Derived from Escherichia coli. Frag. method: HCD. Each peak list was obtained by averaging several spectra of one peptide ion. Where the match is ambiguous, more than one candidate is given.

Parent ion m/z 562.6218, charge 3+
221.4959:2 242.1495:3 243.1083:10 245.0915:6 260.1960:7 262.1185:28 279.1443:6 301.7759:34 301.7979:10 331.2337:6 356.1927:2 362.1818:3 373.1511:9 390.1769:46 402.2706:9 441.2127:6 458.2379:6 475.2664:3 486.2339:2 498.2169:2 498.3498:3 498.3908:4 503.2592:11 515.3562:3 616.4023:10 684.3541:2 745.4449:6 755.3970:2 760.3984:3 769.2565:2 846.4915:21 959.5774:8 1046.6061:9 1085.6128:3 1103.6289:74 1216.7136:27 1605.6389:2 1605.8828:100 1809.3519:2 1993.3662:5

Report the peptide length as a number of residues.
15 residues in total.

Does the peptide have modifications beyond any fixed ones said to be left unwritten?
Yes, phosphorylation on S6.

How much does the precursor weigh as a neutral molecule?
It comes to 1684.844 Da, via (m/z − 1.00728) × 3.

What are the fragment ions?
260.1960: y2; 331.2337: y3; 402.2706: y4; 515.3562: y5; 616.4023: y6; 745.4449: y7; 846.4915: y8; 959.5774: y9; 262.1185: b2; 390.1769: b3; 503.2592: b4; 1085.6128: y11-98; 245.0915: b2-17; 373.1511: b3-17; 486.2339: b4-17; 362.1818: a3; 475.2664: a4; 356.1927: internal NQI

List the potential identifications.
1. FNQIGS[+79.9663]LTETLAAIK, highly likely, 90%
2. FNQIGSLT[+79.9663]ETLAAIK, less likely, 5%
The doubt is over which residue is modified.

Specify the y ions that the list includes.
y2, y3, y4, y5, y6, y7, y8 and y9.

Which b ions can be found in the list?
b2, b3 and b4.